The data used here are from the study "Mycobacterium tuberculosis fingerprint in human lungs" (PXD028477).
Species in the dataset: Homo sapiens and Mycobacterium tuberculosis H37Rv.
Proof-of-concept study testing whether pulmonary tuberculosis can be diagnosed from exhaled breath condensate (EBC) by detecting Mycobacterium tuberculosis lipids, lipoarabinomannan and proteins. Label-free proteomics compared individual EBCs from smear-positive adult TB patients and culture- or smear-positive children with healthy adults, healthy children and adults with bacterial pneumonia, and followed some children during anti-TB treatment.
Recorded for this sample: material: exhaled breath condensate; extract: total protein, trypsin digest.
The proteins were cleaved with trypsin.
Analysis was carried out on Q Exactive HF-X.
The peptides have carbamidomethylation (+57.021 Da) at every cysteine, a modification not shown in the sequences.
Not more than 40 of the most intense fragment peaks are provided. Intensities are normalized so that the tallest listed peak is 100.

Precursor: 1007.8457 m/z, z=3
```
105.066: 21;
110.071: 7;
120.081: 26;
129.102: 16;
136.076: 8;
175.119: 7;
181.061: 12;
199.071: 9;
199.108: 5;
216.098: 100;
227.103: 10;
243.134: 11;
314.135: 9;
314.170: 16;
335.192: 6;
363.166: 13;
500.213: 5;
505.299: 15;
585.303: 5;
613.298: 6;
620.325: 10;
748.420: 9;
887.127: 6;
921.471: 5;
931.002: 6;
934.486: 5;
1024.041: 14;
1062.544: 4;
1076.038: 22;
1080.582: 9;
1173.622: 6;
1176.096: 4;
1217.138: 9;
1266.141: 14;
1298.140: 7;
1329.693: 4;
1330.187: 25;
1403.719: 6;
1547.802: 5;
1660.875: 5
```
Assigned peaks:
335.192	y3
505.299	y5
620.325	y6
748.420	y7
934.486	y9
1062.544	y10
1547.802	y14
1660.875	y15
931.002	y17^2
1024.041	y18^2
1080.582	y19^2
1173.622	y20^2
1217.138	y21^2
1330.187	y23^2
887.127	y23^3
1403.719	y24^2
216.098	b2
363.166	b3
129.102	y1-18
199.071	b2-17
199.108	internal PE-28
227.103	internal PE
243.134	internal IE
314.135	internal PES
500.213	internal PESW
613.298	internal PESWL
120.081	imm F
Best match: SQFPESWLWTVIEDLKQADKN[+0.9840]GISTK
Chance of being right: 0.99
Molecular formula: C137H209N33O44
Theoretical neutral mass: 3020.5131 Da
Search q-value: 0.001
Organism: Bos taurus